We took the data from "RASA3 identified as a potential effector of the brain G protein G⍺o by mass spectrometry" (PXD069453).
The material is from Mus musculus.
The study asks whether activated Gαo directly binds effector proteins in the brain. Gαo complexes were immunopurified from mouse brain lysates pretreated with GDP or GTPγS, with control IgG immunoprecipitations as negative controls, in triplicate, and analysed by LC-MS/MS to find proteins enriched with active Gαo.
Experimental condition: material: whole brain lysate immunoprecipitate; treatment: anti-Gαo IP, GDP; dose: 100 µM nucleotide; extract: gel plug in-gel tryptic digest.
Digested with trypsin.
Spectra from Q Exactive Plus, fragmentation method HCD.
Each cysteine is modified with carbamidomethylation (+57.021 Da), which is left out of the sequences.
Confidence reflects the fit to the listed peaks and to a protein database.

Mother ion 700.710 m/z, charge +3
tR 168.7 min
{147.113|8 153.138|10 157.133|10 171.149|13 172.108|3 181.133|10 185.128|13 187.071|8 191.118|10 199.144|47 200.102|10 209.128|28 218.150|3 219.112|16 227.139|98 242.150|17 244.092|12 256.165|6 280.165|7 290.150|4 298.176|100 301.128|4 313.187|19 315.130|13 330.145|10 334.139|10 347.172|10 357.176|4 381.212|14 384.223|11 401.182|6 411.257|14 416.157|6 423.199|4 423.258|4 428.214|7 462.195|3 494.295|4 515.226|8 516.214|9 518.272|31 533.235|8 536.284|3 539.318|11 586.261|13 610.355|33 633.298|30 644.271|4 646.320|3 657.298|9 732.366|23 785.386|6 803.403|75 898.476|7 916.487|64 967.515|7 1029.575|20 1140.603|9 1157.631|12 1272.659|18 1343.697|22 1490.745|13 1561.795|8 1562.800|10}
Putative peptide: [Acetyl]-IAALQAFADQLIAVDHYAK - 0.85; alternatively another sequence or form - 0.15
Modified residues: acetylation on the N-terminus
Chemical formula: C97H150N24O28
Backbone bonds with an ion: 17 of 18
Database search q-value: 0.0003
Protein match: Spectrin alpha chain, non-erythrocytic 1 (Sptan1, P16546)
Location: 1501-1519
Measured neutral mass: 2099.108 Da
What each peak is: 147.113 = y1, 218.150 = y2, 381.212 = y3, 518.272 = y4, 633.298 = y5, 732.366 = y6, 803.403 = y7, 916.487 = y8, 1029.575 = y9, 1157.631 = y10, 1272.659 = y11, 1343.697 = y12, 1561.795 = y14, 227.139 = b2, 298.176 = b3, 411.257 = b4, 539.318 = b5, 610.355 = b6, 785.386 = y7-H2O, 898.476 = y8-H2O, 1140.603 = y10-NH3, 209.128 = b2-H2O, 280.165 = b3-H2O, 199.144 = a2, 157.133 = AL-CO internal, 172.108 = QA-CO internal, 185.128 = AL internal, 187.071 = AD internal, 191.118 = AF-CO internal, 200.102 = QA internal, 219.112 = AF internal, 242.150 = LQ internal, 244.092 = DQ internal, 256.165 = AAL internal, 290.150 = AFA internal, 301.128 = HY internal, 313.187 = ALQ internal, 315.130 = ADQ internal, 334.139 = FAD internal, 347.172 = QAF internal, 357.176 = DQL internal, 384.223 = AALQ internal, 416.157 = DHY internal, 423.199 = AVDH internal, 428.214 = ADQL internal, 462.195 = FADQ internal, 515.226 = VDHY internal, 1562.800 = y14 iso1